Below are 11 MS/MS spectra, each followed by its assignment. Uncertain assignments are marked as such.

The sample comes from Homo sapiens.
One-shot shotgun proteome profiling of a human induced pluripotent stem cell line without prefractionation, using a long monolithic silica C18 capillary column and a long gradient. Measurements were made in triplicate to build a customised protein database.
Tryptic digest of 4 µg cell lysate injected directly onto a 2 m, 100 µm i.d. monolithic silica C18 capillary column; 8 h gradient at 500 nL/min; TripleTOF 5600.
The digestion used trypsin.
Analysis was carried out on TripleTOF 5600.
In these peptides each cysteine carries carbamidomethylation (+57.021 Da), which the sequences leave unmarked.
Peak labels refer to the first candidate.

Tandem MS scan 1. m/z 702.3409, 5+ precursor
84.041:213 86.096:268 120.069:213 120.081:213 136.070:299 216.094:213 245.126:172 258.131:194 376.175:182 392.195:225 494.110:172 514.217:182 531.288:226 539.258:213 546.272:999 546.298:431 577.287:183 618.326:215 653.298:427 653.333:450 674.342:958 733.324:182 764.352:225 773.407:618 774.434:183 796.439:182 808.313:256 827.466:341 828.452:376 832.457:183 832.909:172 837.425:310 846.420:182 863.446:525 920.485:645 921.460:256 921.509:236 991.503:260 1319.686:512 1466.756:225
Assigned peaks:
546.298  y6
674.342  y8 +GA
773.407  y9 +V
920.485  y10 +F
245.126  b2 +FP
392.195  b3 +F
539.258  b4 +F
653.298  b5 +N
863.446  b7 +PI
991.503  b8 +Q
1319.686  b11 +TQV
1466.756  b12 +F
733.324  b6-NH3
846.420  b7-NH3
86.096  immonium L/I
120.081  immonium F
Match: FPFFNPIQTQVFNTVYNSDDNVFVGAPTGSGK 90%
Mass error: -2.9 ppm; Measured neutral mass: 3506.668 Da; Order taken from the database: F1-P2, P6-I7, T9-V11, N13-V22, G25-A26, P27-K32

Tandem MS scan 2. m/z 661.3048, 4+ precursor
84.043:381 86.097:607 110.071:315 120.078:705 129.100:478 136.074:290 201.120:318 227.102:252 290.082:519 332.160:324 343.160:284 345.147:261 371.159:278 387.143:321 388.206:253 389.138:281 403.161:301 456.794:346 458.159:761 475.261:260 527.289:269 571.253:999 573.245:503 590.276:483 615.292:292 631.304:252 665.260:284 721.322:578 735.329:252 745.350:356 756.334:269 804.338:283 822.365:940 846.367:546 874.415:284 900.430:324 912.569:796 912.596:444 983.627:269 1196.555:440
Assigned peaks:
590.276  y6
721.322  y7 +M
822.365  y8 +T
290.082  b2 +CE
403.161  b3 +L
573.245  y6-NH3
343.160  int. DIN
84.043  immonium E-H2O
86.097  immonium L/I
136.074  immonium Y
Match: CELSSSVQTDINLPYLTMDSSGPK 60%; alternatively none of these 40%
Measured neutral mass: 2641.190 Da

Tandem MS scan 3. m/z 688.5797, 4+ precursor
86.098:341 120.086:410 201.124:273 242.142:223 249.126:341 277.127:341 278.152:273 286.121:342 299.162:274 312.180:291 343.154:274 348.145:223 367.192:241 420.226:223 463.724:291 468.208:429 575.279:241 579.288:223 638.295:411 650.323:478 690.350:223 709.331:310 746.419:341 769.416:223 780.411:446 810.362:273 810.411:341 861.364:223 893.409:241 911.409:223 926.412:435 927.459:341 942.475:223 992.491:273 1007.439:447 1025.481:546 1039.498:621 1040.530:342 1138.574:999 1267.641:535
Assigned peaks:
278.152  y2 +MK
638.295  y5 +CSL
709.331  y6 +A
1025.481  y9 +NTT
463.724  b9++
1138.574  b11 +LV
1267.641  b12 +E
893.409  y8-H2O
249.126  a2
86.098  immonium L/I
Match: FEALAAHDALVELSGAMNTTACSLMK 90%
Mass error: -6.6 ppm; Measured neutral mass: 2750.290 Da; Order taken from the database: F1-A9, L10-V11, L13-M17, N18-T20, C22-L24, M25-K26

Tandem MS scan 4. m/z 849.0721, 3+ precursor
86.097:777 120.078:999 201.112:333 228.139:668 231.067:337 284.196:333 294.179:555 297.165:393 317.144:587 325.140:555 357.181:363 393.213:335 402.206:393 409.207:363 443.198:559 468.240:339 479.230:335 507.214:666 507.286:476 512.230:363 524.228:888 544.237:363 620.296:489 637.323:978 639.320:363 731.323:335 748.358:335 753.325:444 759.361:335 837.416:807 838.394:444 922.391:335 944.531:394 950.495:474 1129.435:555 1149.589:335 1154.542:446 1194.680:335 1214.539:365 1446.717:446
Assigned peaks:
294.179  y2 +FK
507.286  y4 +NV
837.416  y7 +NSE
950.495  y8 +I
637.323  b6
838.394  y15-H2O++
507.214  b5-NH3
620.296  b6-NH3
748.358  b7-NH3
317.144  int. QST
86.097  immonium L/I
120.078  immonium F
Match: (pyro)-QALNNLQSTFSGFGFINSENVFK 60%; alternatively none of these 40%
Measured neutral mass: 2544.194 Da

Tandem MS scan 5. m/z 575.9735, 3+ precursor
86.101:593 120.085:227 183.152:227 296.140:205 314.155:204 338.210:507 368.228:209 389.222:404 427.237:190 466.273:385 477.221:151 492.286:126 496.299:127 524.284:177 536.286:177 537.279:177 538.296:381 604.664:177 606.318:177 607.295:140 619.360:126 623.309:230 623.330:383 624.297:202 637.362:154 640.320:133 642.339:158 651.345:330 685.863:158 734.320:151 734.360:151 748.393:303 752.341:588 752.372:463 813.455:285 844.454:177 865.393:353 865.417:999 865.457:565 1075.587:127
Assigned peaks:
389.222  y4
536.286  y5 +F
623.309  y6 +S
752.372  y7 +E
865.457  y8 +L
1075.587  y10 +PI
538.296  y10++
338.210  b3 +(pyro)-QLL
466.273  b4 +Q
651.345  b6 +AN
748.393  b7 +P
734.360  y7-H2O
685.863  y13-H2O++
844.454  b8-NH3
427.237  int. LQAN
120.085  immonium F
Match: (pyro)-QLLQANPILESFGNAK 99%
Mass error: -6.4 ppm; Measured neutral mass: 1724.899 Da; Order taken from the database: Q1-L3, A5-N6, G13-K16

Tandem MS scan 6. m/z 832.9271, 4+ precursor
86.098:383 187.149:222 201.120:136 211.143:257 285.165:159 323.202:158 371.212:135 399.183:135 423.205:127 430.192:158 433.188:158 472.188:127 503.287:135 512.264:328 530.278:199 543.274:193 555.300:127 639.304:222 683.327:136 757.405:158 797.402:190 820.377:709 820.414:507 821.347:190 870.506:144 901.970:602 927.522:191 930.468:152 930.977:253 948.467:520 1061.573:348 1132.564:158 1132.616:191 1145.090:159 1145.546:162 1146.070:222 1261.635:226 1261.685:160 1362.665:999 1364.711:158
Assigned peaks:
1061.573  y10
1132.616  y11 +A
1261.635  y12 +E
901.970  y17++
1145.090  y23++
820.414  y25+++ +GI
530.278  b5
757.405  b7 +IN
870.506  b8 +I
927.522  b9 +G
930.468  y9-H2O
512.264  b5-H2O
86.098  immonium L/I
Match: TITDVINIGIGGSDLGPLMVTEALKPYSSGGPR 90%
Mass error: -17.8 ppm; Measured neutral mass: 3327.679 Da; Order taken from the database: T1-V5, I6-N7, G11-G16, P17-T21, L24-R33

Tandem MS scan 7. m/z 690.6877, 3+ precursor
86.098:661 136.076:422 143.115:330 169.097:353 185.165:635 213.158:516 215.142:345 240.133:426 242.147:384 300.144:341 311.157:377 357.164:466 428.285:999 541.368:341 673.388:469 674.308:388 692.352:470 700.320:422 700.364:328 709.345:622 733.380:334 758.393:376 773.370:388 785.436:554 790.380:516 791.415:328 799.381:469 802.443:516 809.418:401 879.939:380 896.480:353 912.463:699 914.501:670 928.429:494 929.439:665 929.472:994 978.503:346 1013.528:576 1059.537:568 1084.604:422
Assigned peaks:
673.388  y6
802.443  y7 +E
1059.537  y9 +EQ
879.939  y15++
929.472  y16++ +V
213.158  b2 +LV
912.463  b8
700.320  y12-NH3++
185.165  a2
86.098  immonium L/I
Match: LVVADREEVEQEADNILK 90%
Mass error: -11.0 ppm; Measured neutral mass: 2069.041 Da; Order taken from the database: L1-V2, A4-E8, E10-Q11, A13-K18

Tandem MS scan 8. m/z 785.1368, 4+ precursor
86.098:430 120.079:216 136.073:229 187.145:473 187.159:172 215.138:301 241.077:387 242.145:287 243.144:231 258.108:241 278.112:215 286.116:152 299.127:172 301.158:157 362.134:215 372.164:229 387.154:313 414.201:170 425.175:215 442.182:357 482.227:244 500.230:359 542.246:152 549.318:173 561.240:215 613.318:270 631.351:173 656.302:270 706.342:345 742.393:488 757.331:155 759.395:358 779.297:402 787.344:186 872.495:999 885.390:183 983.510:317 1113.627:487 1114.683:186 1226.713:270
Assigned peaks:
187.145  y3++ +LLK
872.495  y7
1226.713  y10 +LLQ
215.138  b2 +TL
742.393  y6-NH3
387.154  int. QEE
86.098  immonium L/I
120.079  immonium F
136.073  immonium Y
Match: TLM(ox)VDPSQEVQENYNFLLQLQEELLK 60%; alternatively none of these 40%
Measured neutral mass: 3136.518 Da

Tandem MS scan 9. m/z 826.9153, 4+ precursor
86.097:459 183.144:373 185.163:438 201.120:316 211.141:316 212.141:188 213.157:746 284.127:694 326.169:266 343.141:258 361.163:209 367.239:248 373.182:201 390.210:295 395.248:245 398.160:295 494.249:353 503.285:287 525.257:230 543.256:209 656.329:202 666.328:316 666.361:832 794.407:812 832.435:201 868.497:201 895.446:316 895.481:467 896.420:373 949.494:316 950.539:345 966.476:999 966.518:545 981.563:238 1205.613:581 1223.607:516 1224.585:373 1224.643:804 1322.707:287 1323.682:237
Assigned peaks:
390.210  y3 +TNR
503.285  y4 +L
666.361  y5 +Y
794.407  y6 +Q
895.481  y7 +T
966.518  y8 +A
1322.707  y12
213.157  b2 +VL
373.182  y3-NH3
1205.613  y11-H2O
868.497  b8-H2O
981.563  b9-H2O
185.163  a2
284.127  int. PAD
326.169  int. DPL
86.097  immonium L/I
Match: VLLSICSLLTDCNPADPLVGSIATQYLTNR 90%
Mass error: -15.8 ppm; Measured neutral mass: 3303.632 Da; Order taken from the database: V1-L2, L3-L18, V19-I22, T28-R30

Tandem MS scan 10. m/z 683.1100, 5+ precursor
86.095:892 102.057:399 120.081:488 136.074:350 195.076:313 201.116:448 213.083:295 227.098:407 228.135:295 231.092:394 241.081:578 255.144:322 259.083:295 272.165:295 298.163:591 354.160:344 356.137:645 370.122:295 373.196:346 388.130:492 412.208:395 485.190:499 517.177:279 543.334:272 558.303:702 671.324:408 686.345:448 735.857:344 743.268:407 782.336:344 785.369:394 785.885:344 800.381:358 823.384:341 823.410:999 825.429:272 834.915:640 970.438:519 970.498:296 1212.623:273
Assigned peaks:
558.303  y5
686.345  y6 +Q
823.410  y7 +H
412.208  y7++
970.498  y8 +F
1212.623  y10 +EL
735.857  y12++ +EE
834.915  y14++ +VV
785.369  y21+++
671.324  b6
800.381  b7 +E
255.144  y2-NH3
228.135  int. AGV
485.190  int. PEEE
517.177  int. EEEE
743.268  int. PEEEEE
86.095  immonium L/I
120.081  immonium F
Match: TTIPEEEEEEEEAAGVVVEEELFHQQGTPR 90%
Mass error: -14.7 ppm; Measured neutral mass: 3410.514 Da; Order taken from the database: T1-E6, E10-V16, E21-L22, Q26-R30

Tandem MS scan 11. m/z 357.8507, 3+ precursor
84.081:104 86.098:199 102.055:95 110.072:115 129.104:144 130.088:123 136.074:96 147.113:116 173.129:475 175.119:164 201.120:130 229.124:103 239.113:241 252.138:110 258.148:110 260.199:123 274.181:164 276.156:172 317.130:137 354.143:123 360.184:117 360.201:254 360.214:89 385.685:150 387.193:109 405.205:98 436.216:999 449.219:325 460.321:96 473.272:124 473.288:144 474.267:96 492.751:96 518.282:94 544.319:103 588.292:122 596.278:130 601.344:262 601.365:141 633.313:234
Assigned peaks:
147.113  y1 +K
276.156  y2 +E
405.205  y3 +E
518.282  y4 +I
633.313  y5 +D
385.685  y6++ +H
436.216  y7++ +T
492.751  y8++ +I
201.120  b2 +SI
130.088  y1-NH3
258.148  y2-H2O
387.193  y3-H2O
173.129  a2
274.181  a3
239.113  int. TH
354.143  int. THD
84.081  immonium K-NH3
86.098  immonium L/I
102.055  immonium E
110.072  immonium H
Match: SITHDIEEK 99%
Mass error: +5.5 ppm; Measured neutral mass: 1070.530 Da; Order taken from the database: none